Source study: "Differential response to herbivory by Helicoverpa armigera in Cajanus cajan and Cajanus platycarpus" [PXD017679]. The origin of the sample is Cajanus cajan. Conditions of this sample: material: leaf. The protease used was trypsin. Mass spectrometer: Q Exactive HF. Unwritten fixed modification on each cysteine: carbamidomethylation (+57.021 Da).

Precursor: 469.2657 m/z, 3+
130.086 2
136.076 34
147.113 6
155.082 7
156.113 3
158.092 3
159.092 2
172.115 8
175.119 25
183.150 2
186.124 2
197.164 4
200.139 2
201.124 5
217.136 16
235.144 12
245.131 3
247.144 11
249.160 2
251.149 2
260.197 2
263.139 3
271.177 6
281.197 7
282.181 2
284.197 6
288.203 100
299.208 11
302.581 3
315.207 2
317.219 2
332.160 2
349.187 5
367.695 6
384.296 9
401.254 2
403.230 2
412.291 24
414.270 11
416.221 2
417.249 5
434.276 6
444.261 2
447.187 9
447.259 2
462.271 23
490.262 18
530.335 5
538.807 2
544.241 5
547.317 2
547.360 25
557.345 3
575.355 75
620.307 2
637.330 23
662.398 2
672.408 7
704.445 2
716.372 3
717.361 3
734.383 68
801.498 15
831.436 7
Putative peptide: KGLIYPPFSDIR (99%)
Modified residues: none
Explained intensity: 73%
Backbone bonds with an ion: 10 of 11
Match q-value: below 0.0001
Source protein: Malic enzyme (KK1_041631, A0A151R3L7)
Protein's organism: Cajanus cajan
Peak assignments:
130.086 2 ?
136.076 34 Y immonium
147.113 6 ?
155.082 7 ?
156.113 3 ?
158.092 3 y1-NH3
159.092 2 ?
172.115 8 ?
175.119 25 y1
183.150 2 ?
186.124 2 b2
197.164 4 ?
200.139 2 ?
201.124 5 ?
217.136 16 ?
235.144 12 ?
245.131 3 internal PF
247.144 11 ?
249.160 2 ?
251.149 2 ?
260.197 2 ?
263.139 3 ?
271.177 6 y2-NH3
281.197 7 b3-H2O
282.181 2 b3-NH3
284.197 6 internal GLI
288.203 100 y2
299.208 11 b3
302.581 3 ?
315.207 2 ?
317.219 2 ?
332.160 2 internal PFS
349.187 5 ?
367.695 6 y6²⁺
384.296 9 a4
401.254 2 ?
403.230 2 y3
412.291 24 b4
414.270 11 ?
416.221 2 y7²⁺
417.249 5 ?
434.276 6 ?
444.261 2 ?
447.187 9 internal PFSD
447.259 2 internal GLIY
462.271 23 ?
490.262 18 y4
530.335 5 ?
538.807 2 ?
544.241 5 internal PPFSD
547.317 2 ?
547.360 25 a5
557.345 3 b5-H2O
575.355 75 b5
620.307 2 y5-NH3
637.330 23 y5
662.398 2 ?
672.408 7 b6
704.445 2 ?
716.372 3 y6-H2O
717.361 3 y6-NH3
734.383 68 y6
801.498 15 ?
831.436 7 y7